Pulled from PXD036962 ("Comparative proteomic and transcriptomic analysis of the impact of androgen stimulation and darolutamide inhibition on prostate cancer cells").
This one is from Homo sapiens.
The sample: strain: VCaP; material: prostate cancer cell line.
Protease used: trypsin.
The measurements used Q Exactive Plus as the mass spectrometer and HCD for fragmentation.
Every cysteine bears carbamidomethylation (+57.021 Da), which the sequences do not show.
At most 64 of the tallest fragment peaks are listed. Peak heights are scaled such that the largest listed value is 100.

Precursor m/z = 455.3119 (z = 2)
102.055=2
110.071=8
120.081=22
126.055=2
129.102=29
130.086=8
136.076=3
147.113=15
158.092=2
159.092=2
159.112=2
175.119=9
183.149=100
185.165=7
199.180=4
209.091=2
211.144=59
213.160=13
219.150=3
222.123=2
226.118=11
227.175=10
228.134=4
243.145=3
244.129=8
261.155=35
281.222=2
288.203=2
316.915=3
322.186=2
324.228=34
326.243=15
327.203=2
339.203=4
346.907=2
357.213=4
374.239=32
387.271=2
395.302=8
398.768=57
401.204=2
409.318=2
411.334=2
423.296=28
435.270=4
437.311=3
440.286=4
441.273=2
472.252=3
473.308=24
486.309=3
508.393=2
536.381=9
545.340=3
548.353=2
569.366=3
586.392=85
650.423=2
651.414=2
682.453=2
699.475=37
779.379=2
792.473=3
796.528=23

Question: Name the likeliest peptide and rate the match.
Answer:
1. IPILVINK (very high)

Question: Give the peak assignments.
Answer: 129.102 [y_1-H2O+] | 130.086 [y_1-NH3+] | 147.113 [y_1+] | 183.149 [a_2+] | 185.165 [int LV-CO] | 199.180 [int IL-CO] | 211.144 [b_2+] | 213.160 [int LV] | 227.175 [int IL] | 228.134 [int IN] | 243.145 [y_2-H2O+] | 244.129 [y_2-NH3+] | 261.155 [y_2+] | 324.228 [b_3+] | 326.243 [int ILV] | 327.203 [int VIN] | 357.213 [y_3-NH3+] | 374.239 [y_3+] | 398.768 [y_7++] | 409.318 [a_4+] | 423.296 [int PILV] | 437.311 [b_4+] | 440.286 [int LVIN] | 473.308 [y_4+] | 536.381 [b_5+] | 569.366 [y_5-NH3+] | 586.392 [y_5+] | 650.423 [int PILVIN] | 682.453 [y_6-NH3+] | 699.475 [y_6+] | 796.528 [y_7+]

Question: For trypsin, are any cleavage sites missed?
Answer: No.